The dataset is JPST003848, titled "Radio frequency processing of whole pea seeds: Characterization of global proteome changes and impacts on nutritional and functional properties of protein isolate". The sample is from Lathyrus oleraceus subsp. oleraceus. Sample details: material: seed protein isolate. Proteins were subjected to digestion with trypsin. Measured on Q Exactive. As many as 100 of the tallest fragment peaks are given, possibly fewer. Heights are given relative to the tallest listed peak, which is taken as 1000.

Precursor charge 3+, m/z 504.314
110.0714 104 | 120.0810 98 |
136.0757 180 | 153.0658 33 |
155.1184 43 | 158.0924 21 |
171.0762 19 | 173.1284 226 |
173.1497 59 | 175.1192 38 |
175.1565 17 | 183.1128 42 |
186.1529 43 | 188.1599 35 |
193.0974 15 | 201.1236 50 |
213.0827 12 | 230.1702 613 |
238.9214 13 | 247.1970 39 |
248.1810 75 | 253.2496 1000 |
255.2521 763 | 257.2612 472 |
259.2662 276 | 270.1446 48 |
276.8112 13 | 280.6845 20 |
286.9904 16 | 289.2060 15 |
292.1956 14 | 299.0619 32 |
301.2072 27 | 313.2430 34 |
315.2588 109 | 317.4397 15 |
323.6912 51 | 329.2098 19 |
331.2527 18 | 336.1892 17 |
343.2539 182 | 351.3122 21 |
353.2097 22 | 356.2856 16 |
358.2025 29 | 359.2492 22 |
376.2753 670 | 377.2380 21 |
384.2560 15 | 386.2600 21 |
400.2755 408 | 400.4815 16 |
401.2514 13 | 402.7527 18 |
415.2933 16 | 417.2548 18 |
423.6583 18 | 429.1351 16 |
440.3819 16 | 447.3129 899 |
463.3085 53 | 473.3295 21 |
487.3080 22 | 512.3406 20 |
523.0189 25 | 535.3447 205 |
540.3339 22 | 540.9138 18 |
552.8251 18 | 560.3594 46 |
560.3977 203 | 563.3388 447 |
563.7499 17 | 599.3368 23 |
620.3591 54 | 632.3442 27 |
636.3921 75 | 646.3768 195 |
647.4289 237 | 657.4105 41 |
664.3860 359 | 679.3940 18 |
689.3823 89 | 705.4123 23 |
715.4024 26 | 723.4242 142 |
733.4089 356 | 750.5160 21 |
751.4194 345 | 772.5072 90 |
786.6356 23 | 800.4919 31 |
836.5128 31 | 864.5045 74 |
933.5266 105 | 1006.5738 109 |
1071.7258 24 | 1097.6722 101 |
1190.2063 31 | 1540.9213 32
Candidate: [+229.1629]-LGYTSLSLAK[+229.1629]
Match confidence: very high, 99%
Alternatives: nothing close
Modified residues: a TMT 6/10/11-plex tag on the N-terminus and a TMT 6/10/11-plex tag on K10
Calculated mass: 1509.9172 Da
Explained intensity: 56%
Cleavages seen: 9 of 9
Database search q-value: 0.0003
From protein: Dolichyl-diphosphooligosaccharide--protein glycosyltransferase 48 kDa subunit (KIW84_074332, A0A9D4VS27)
Protein positions: 380-389
Protein's organism: Pisum sativum
Residues whose order the peaks leave open: none
Matched peaks: y1 +K[+229.1629] 376.2753; y2 +A 447.3129; y3 +L 560.3977; y4 +S 647.4289; b1 +[+229.1629]-L 343.2539; b2 +G 400.2755; b3 +Y 563.3388; b4 +T 664.3860; b5 +S 751.4194; b6 +L 864.5045; y1-NH3 359.2492; b4-H2O 646.3768; b5-H2O 733.4089; b7-H2O 933.5266; a1 315.2588; a3 535.3447; a4 636.3921; a5 723.4242; a6 836.5128; internal SL-CO 173.1284; internal SL-H2O 183.1128; internal SL 201.1236; imm Y 136.0757; cleaved tag 230.1702